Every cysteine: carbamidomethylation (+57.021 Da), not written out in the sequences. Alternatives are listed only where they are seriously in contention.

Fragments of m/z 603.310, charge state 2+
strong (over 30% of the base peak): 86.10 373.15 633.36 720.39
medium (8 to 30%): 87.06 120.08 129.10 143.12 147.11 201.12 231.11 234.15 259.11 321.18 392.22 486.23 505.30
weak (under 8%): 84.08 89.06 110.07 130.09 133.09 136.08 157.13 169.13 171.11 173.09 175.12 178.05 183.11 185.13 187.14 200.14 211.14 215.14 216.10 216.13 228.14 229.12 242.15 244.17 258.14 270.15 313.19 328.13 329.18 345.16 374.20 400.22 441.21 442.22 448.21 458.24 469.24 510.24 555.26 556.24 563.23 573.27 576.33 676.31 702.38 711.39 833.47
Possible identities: {"[-17.0265]-QFNLSGALASSK": "99%"}
PTMs: cyclisation to pyroglutamate on the N-terminus | Calculated monoisotopic mass: 1204.6088 Da | Share of listed intensity explained: 86% | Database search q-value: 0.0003 | Stretches of unproven order: Q1-F2
Annotation: Imm-K-NH3 (84.08), Imm-L/I (86.10), Imm-N (87.06), Imm-F (120.08), y1-H2O (129.10), y1-NH3 (130.09), y1 (147.11), internal AL-CO (157.13), internal LS-H2O (183.11), internal AL (185.13), internal NL-CO (200.14), internal LS (201.12), internal SGA (216.10), y2-H2O (216.13), internal NL (228.14), a2 (231.11), y2 (234.15), internal GAL (242.15), internal LSG (258.14), b2 (259.11), internal GALA (313.19), y3 (321.18), internal LSGA (329.18), a3 (345.16), b3 (373.15), y4-H2O (374.20), y4 (392.22), a4 (458.24), b4 (486.23), y5 (505.30), b5-H2O (555.26), b5-NH3 (556.24), b5 (573.27), y6 (576.33), y7 (633.36), y8-H2O (702.38), y8 (720.39), y9 (833.47)

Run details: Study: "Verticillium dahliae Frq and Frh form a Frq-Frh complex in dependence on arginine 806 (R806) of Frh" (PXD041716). The sample is from Verticillium dahliae JR2. Recorded for this sample: strain: JR2; material: mycelium; medium: simulated xylem medium; time: 2 days; extract: GFP pull-down eluate. The proteins were cleaved with trypsin. The data come from Q Exactive HF. Note that fragments of known charge are reported as if singly charged.